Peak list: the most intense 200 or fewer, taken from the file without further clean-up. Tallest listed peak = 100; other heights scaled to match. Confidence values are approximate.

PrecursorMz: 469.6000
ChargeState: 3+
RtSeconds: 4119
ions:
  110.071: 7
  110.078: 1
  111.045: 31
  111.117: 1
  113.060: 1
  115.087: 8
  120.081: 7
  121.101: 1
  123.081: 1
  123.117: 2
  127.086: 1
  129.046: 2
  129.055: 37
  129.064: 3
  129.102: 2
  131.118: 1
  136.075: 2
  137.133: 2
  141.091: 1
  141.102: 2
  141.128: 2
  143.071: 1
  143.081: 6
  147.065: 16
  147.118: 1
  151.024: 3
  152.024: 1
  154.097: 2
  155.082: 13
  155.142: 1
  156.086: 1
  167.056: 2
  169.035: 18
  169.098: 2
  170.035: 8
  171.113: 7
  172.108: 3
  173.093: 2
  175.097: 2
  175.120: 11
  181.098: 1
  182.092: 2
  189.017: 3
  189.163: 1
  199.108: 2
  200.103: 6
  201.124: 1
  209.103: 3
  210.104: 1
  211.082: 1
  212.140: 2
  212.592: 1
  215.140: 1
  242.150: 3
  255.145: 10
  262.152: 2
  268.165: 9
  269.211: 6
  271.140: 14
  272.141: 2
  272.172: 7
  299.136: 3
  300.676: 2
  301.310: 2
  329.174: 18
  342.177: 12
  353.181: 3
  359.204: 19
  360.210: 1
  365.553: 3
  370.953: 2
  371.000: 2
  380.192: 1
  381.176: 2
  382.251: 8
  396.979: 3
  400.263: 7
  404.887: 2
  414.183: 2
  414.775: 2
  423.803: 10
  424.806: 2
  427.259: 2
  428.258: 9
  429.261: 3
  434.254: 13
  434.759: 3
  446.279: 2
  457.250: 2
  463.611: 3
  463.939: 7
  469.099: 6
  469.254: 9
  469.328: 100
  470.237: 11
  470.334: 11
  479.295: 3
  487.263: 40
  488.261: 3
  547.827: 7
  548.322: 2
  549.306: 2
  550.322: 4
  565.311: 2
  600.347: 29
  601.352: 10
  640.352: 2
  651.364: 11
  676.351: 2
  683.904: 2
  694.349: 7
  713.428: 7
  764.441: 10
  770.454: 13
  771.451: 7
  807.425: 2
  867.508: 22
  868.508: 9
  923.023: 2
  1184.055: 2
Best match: AAQAPTPGLLQSPR
Probability correct: 0.99
Modifications: none
Formula: C61H103N19O19
Monoisotopic mass: 1405.7678 Da
Matched intensity: 36%
Backbone bonds with an ion: 11 of 13
From protein: Oxysterol-binding protein-related protein 5 (OSBPL5, Q9H0X9)
Observed mass: 1405.778 Da
Stretches of unproven order: P5-T6
Peak assignments: 175.120 -> y1 +R, 272.172 -> y2 +P, 359.204 -> y3 +S, 487.263 -> y4 +Q, 600.347 -> y5 +L, 300.676 -> y5^2, 713.428 -> y6 +L, 770.454 -> y7 +G, 867.508 -> y8 +P, 434.254 -> y8^2, 143.081 -> b2 +AA, 271.140 -> b3 +Q, 342.177 -> b4 +A, 694.349 -> b8, 807.425 -> b9 +L, 255.145 -> y2-NH3, 469.254 -> y4-H2O, 676.351 -> b8-H2O, 115.087 -> a2, 268.165 -> int. PGL, 353.181 -> int. PTPG, 272.141 -> b3 isotope, 360.210 -> y3 isotope, 434.759 -> y8^2 isotope, 601.352 -> y5 isotope, 771.451 -> y7 isotope, 868.508 -> y8 isotope

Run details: Sample origin: Homo sapiens. The digesting enzyme was trypsin. Fragmented by HCD.